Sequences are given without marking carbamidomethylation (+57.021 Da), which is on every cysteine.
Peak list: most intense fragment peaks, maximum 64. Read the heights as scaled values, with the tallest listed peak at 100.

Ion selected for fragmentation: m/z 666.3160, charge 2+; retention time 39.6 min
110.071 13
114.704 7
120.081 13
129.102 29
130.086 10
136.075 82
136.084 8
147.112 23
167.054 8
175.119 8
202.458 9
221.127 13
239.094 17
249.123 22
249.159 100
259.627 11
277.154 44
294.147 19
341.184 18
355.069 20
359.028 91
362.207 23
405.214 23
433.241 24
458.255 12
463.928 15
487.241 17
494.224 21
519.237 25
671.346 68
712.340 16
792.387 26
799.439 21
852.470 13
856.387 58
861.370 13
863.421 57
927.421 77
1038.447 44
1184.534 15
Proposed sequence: YLQAGSAFAEM(+15.99)K (confidence 0.99)
Molecular formula: C59H90N14O19S | Calculated mass: 1330.6227 Da | Cleavages seen: 7 of 11 | From protein: Polyunsaturated fatty acid lipoxygenase ALOX15B (ALOX15B, O15296) | Taxon: Homo sapiens | Measured neutral mass: 1330.617 Da | Residues whose order the peaks leave open: Y1-L2, G5-S6, A7-F8, A9-E10
Marked peaks: 120.081 = imm F, 129.102 = y(1)-18, 130.086 = y(1)-17, 136.075 = imm Y, 147.112 = y(1), 249.159 = a(2), 277.154 = b(2), 294.147 = y(2), 405.214 = b(3), 494.224 = y(4), 519.237 = y(10)-18^2, 712.340 = y(6), 792.387 = y(8)-64, 856.387 = y(8), 863.421 = y(9)-64, 927.421 = y(9), 1038.447 = y(10)-17

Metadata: Sample organism: Homo sapiens. Fragmentation = HCD.